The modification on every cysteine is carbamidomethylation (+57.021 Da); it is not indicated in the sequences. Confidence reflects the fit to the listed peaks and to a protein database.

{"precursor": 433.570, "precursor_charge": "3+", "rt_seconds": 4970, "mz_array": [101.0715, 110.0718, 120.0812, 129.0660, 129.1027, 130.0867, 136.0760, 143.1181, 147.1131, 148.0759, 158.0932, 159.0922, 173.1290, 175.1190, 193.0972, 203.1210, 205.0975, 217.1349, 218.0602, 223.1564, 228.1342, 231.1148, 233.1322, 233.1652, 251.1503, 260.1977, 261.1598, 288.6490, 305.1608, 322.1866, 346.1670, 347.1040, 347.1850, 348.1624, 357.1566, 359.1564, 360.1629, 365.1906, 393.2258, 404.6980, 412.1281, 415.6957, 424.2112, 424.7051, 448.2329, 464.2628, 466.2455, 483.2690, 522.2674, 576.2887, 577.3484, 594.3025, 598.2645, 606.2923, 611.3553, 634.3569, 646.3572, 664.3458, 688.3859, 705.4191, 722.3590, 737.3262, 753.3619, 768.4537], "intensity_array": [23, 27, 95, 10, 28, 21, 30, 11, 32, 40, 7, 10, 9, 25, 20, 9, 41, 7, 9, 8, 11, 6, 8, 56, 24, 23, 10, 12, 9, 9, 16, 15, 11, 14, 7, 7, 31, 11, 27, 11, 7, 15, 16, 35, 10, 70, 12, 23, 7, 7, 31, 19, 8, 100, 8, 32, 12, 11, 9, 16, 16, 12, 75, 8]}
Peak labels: 175.1190 is y1, 322.1866 is y2, 393.2258 is y3, 464.2628 is y4, 577.3484 is y5, 251.1503 is b2, 365.1906 is b3, 466.2455 is b4, 594.3025 is b5, 722.3590 is b6, 158.0932 is y1-NH3, 305.1608 is y2-NH3, 688.3859 is y6-NH3, 347.1850 is b3-H2O, 348.1624 is b3-NH3, 448.2329 is b4-H2O, 576.2887 is b5-H2O, 288.6490 is b5-H2O++, 223.1564 is a2, 101.0715 is immonium Q, 110.0718 is immonium H, 120.0812 is immonium F
Candidate sequences:
1) HLNTQQLAAFR [0.99]
Chemical formula: C57H91N19O16
Calculated mass: 1297.6891 Da
Share of listed intensity explained: 36%
Order taken from the database: H1-L2

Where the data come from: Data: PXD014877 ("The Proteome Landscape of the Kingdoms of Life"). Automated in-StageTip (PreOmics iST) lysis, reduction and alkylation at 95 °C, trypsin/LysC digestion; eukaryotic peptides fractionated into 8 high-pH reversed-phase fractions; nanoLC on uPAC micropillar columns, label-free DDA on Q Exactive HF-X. The sample: organism: Gallus gallus; fraction: high-pH fraction 7. The peptides result from digestion with trypsin. Fragmented using HCD.